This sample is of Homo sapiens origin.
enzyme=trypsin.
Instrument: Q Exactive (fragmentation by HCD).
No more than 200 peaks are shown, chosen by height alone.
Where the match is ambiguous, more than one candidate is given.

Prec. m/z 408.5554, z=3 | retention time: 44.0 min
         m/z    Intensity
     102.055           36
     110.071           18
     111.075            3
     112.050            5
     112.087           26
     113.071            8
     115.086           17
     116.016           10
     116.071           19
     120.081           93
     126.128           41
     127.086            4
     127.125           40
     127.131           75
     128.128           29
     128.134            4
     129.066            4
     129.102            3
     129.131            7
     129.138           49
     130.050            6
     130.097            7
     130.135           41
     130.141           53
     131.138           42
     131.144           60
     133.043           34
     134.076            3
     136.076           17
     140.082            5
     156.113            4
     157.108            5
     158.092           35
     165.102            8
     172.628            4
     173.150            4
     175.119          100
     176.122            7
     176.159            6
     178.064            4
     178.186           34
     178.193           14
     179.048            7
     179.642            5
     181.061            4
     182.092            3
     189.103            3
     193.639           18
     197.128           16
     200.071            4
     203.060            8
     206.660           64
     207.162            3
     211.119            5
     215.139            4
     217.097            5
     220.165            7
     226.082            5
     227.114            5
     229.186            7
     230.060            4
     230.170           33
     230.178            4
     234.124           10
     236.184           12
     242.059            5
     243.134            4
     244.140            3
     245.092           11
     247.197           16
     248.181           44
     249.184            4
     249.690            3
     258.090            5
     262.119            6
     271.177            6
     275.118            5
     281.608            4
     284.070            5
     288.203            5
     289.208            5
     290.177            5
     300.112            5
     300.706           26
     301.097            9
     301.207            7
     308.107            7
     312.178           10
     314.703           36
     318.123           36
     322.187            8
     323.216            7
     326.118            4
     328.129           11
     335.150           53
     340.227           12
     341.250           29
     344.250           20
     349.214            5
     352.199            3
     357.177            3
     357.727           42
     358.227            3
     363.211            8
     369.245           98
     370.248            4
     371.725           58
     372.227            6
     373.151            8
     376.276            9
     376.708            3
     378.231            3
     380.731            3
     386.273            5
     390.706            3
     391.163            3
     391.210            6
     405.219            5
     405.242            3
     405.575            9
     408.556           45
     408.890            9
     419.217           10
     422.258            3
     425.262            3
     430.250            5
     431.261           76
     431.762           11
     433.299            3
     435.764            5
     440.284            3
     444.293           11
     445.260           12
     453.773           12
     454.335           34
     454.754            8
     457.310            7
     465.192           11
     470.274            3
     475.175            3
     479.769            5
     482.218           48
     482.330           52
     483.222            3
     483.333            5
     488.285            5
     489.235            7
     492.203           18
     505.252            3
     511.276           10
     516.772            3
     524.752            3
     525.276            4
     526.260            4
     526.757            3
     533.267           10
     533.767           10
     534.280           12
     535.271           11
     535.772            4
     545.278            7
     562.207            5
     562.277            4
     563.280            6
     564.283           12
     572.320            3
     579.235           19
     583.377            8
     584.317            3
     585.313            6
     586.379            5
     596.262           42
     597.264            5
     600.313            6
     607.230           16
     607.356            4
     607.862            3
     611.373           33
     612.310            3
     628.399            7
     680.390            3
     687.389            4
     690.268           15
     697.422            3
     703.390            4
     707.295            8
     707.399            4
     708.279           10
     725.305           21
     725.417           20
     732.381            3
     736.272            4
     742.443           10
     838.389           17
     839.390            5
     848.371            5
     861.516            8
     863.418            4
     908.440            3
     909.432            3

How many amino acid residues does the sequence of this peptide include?
Number of residues: 7.

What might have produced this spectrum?
[TMT6plex]-RLENFC[Carbamidomethyl]R [99%]

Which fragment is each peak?
175.119 -> y1+ +R | 335.150 -> y2+ +C[Carbamidomethyl] | 482.218 -> y3+ +F | 596.262 -> y4+ +N | 725.305 -> y5+ +E | 838.389 -> y6+ +L | 386.273 -> b1+ +[TMT6plex]-R | 193.639 -> b1++ | 628.399 -> b3+ +LE | 314.703 -> b3++ | 742.443 -> b4+ +N | 371.725 -> b4++ | 445.260 -> b5++ +F | 525.276 -> b6++ +C[Carbamidomethyl] | 157.108 -> y1-H2O+ | 158.092 -> y1-NH3+ | 318.123 -> y2-NH3+ | 465.192 -> y3-NH3+ | 579.235 -> y4-NH3+ | 707.295 -> y5-H2O+ | 708.279 -> y5-NH3+ | 482.330 -> b2-NH3+ | 611.373 -> b3-NH3+ | 725.417 -> b4-NH3+ | 363.211 -> b4-NH3++ | 408.556 -> precursor+++ | 357.177 -> int(LEN) | 373.151 -> int(ENF-H2O) | 391.163 -> int(ENF) | 102.055 -> imm E | 112.087 -> imm R-NH3 | 120.081 -> imm F | 133.043 -> imm C(cam) | 230.170 -> whole tag | 126.128 -> reporter ion | 127.125 -> reporter ion | 127.131 -> reporter ion | 128.128 -> reporter ion | 128.134 -> reporter ion | 129.131 -> reporter ion | 129.138 -> reporter ion | 130.135 -> reporter ion | 130.141 -> reporter ion | 131.138 -> reporter ion | 131.144 -> reporter ion | 176.122 -> y1+ isotope | 372.227 -> b4++ isotope | 408.890 -> precursor+++ isotope | 483.222 -> y3+ isotope | 483.333 -> b2-NH3+ isotope | 597.264 -> y4+ isotope | 839.390 -> y6+ isotope